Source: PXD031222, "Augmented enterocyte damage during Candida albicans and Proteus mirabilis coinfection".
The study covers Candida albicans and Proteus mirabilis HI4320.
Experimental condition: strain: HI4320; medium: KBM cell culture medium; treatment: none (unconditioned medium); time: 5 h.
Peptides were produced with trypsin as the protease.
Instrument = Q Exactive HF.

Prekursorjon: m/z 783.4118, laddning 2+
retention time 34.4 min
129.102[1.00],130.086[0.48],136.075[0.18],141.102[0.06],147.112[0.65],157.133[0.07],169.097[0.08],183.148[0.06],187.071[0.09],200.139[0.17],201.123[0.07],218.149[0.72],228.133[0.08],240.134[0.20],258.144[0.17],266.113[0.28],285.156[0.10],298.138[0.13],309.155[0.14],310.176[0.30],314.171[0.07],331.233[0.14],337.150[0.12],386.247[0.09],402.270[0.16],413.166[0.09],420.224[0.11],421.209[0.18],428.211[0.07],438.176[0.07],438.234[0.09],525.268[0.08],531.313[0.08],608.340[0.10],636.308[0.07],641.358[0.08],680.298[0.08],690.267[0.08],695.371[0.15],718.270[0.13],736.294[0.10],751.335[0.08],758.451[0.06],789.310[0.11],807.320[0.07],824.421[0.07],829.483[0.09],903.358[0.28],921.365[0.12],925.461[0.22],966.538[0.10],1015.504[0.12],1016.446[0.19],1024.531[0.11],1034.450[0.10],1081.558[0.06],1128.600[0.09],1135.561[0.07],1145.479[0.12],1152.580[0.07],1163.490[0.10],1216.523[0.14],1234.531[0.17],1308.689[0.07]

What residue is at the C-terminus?
Lysine, K.

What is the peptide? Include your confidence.
  KEGVQVTESGLQYK	0.99

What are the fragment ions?
- y1, 147.112
- y2, 310.176
- y3, 438.234
- y5, 608.340
- y6, 695.371
- y7, 824.421
- y8, 925.461
- y9, 1024.531
- y10, 1152.580
- y12, 1308.689
- b2, 258.144
- b6, 641.358
- b10, 1015.504
- y1-H2O, 129.102
- y1-NH3, 130.086
- y3-H2O, 420.224
- y3-NH3, 421.209
- y10-NH3, 1135.561
- b2-H2O, 240.134
- b3-NH3, 298.138
- b5-NH3, 525.268
- int. GVQ, 285.156
- imm(Y), 136.075
Likely interfering peptide: EGPAEDHANIEAIAK (2+), giving b2 187.071, y2 218.149, y3 331.233, y4 402.270, y5 531.313, b8 807.320, b9 921.365, y9 966.538, b10 1034.450, y10 1081.558, b11 1163.490, b12 1234.531